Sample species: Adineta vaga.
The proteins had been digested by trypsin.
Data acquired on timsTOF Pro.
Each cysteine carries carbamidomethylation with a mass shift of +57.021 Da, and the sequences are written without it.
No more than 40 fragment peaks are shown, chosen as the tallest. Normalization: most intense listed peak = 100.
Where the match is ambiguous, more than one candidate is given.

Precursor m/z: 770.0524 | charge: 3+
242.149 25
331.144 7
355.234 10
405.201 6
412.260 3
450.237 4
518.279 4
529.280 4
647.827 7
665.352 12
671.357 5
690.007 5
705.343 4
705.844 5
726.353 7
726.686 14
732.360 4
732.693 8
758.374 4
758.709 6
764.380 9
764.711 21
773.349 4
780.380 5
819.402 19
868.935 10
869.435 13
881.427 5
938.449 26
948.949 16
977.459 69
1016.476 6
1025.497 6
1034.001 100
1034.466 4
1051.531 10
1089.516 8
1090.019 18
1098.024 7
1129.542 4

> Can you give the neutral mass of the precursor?
(m/z − 1.00728) × 3 = 2307.135 Da.

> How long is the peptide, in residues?
The peptide has 20 residues.

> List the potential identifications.
LQIGCVVEDDKIGTDFLEEK (confidence 99%)

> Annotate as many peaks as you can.
405.201 (y3), 518.279 (y4), 665.352 (y5), 780.380 (y6), 881.427 (y7), 938.449 (y8), 1051.531 (y9), 647.827 (y11^2), 705.343 (y12^2), 819.402 (y14^2), 868.935 (y15^2), 948.949 (y16^2), 977.459 (y17^2), 1034.001 (y18^2), 1098.024 (y19^2), 732.360 (y19^3), 242.149 (b2), 355.234 (b3), 412.260 (b4), 671.357 (b6), 1025.497 (y18-NH3^2), 1089.516 (y19-NH3^2), 705.844 (b13-NH3^2), 764.380 (precursor-NH3^3), 331.144 (int IGC), 732.693 (y19^3 iso1), 764.711 (precursor-NH3^3 iso1), 869.435 (y15^2 iso1), 1090.019 (y19-NH3^2 iso1)